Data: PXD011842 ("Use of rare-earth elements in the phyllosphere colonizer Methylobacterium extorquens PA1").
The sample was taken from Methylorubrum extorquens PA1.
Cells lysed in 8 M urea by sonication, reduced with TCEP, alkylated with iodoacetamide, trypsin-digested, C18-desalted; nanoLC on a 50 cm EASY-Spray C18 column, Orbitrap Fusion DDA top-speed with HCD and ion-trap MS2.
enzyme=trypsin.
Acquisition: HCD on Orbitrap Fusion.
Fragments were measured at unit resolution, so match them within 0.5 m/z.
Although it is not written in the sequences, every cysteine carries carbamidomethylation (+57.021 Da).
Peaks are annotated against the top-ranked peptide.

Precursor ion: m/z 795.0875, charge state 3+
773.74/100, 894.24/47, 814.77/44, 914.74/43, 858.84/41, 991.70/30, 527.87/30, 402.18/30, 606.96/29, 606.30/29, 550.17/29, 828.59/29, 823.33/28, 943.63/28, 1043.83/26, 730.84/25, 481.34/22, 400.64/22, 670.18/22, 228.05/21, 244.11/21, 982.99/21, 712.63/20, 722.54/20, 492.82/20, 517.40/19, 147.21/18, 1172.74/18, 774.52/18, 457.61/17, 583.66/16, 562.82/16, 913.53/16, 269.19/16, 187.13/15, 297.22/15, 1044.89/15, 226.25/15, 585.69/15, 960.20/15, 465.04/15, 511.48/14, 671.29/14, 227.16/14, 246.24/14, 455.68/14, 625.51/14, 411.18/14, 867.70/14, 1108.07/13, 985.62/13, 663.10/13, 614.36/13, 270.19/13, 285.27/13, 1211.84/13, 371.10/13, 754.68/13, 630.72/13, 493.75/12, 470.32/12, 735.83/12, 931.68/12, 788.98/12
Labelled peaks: 147.21 y1, 246.24 y2, 457.61 b8 2+, 517.40 y5, 550.17 b10 2+, 630.72 y6, 712.63 y7-NH3, 735.83 b13 2+, 814.77 b7, 913.53 b8, 914.74 y9, 991.70 b18 2+, 1043.83 y10, 1044.89 y10 13C, 1172.74 y11, 1211.84 b11
Peptide matches:
* AEQRSELVANLEEGQVIDGVVK 99%
Mods: none | Elemental formula: C101H171N29O37 | Calculated mass: 2382.2391 Da | Precursor mass error: +0.7 ppm | Matched intensity: 26% | Cleavages seen: 11 of 21 | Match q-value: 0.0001 | Neutral mass: 2382.241 Da | Residues whose order the peaks leave open: A1-L7, A9-N10, G14-V16, G19-V20